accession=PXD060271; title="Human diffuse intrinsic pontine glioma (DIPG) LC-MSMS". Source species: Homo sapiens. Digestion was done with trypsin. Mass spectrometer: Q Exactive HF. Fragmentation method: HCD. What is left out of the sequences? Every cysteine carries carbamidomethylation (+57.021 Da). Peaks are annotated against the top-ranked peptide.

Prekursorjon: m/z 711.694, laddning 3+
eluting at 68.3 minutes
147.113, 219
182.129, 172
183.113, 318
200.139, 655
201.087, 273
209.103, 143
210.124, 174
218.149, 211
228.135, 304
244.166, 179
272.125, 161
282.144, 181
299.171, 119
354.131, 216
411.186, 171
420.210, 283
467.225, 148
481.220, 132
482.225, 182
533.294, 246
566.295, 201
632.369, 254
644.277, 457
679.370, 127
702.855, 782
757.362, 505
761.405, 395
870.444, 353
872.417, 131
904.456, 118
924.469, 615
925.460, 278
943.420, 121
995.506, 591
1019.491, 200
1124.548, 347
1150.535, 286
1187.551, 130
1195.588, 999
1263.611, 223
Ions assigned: y(1) at 147.11, y(2) at 244.17, y(8) at 904.46, y(9) at 1019.49, y(10) at 1150.54, y(11) at 1263.61, b(2) at 209.10, b(5) at 481.22, b(6) at 644.28, b(7) at 757.36, b(8) at 870.44
Assignment: HATGNYIIIMDADLSHHPK, probability 0.99
Formula: C94H145N27O28S
Theoretical neutral mass: 2132.0473 Da
Intensity explained: 24%
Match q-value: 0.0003
Protein's organism: Homo sapiens